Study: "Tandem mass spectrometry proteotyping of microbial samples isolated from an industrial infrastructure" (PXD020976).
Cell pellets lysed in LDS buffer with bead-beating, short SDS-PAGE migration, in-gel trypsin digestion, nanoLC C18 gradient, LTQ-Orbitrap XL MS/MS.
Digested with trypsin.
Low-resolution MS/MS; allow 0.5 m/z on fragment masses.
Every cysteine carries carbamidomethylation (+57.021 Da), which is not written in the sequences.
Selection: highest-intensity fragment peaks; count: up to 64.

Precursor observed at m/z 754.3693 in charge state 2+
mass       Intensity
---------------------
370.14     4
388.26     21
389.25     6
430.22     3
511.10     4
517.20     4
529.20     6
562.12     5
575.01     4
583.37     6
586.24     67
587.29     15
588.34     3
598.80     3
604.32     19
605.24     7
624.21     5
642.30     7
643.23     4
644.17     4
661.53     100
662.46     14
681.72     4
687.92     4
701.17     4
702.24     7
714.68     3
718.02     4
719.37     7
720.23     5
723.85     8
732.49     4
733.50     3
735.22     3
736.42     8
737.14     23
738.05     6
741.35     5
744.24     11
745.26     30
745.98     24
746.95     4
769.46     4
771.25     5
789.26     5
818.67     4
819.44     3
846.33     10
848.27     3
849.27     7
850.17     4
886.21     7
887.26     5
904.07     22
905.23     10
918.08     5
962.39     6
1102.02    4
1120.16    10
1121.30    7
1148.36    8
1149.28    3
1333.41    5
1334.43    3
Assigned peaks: 370.14 = y3-H2O | 388.26 = y3 | 389.25 = y3 M+1 | 529.20 = b5 | 583.37 = y9++ | 586.24 = y5-H2O | 604.32 = y5 | 605.24 = y5 M+1 | 642.30 = b6 | 643.23 = b6 M+1 | 661.53 = y11++ | 702.24 = y6-NH3 | 719.37 = y6 | 745.26 = parent-H2O++ | 962.39 = y8-NH3
Best candidate: GEGVWLFDTDGRR 99%
Modified residues: none
Elemental formula: C66H98N20O21
Error: +1.7 ppm
Cleavages seen: 7 of 12
Measured neutral mass: 1506.724 Da
Residues the ladder does not order: G1-E2, G3-V4, T9-D10, G11-R13